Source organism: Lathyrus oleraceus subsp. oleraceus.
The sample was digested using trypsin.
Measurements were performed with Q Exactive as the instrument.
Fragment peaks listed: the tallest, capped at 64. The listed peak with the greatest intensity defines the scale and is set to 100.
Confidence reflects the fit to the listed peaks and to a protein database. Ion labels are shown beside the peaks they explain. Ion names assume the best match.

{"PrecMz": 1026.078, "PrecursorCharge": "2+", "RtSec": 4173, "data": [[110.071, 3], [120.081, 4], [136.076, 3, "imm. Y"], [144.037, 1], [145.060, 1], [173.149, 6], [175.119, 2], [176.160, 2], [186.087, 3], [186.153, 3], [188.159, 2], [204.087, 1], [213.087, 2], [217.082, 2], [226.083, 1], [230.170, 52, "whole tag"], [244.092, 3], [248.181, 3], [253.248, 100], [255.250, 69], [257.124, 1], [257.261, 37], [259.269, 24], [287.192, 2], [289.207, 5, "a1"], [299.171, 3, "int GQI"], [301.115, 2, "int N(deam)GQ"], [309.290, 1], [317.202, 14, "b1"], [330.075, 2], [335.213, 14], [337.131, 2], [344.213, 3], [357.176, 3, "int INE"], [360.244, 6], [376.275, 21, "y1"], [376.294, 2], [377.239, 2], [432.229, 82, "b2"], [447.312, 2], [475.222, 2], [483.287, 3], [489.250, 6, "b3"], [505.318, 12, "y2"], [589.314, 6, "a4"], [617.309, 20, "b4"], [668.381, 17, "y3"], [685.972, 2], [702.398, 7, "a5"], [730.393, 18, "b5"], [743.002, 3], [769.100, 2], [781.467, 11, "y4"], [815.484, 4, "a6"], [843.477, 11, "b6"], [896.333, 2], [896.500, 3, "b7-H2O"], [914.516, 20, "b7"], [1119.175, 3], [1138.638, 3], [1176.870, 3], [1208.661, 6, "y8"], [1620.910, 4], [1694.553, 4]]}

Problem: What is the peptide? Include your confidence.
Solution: (tmt)-SN(deam)GQILAINEIYEK(tmt) [99%]

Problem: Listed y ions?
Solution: y1, y2, y3, y4 and y8.

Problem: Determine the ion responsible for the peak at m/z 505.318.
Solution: m/z 505.318 is identified as y2, representing the last 2 residues (EK), charge 1+.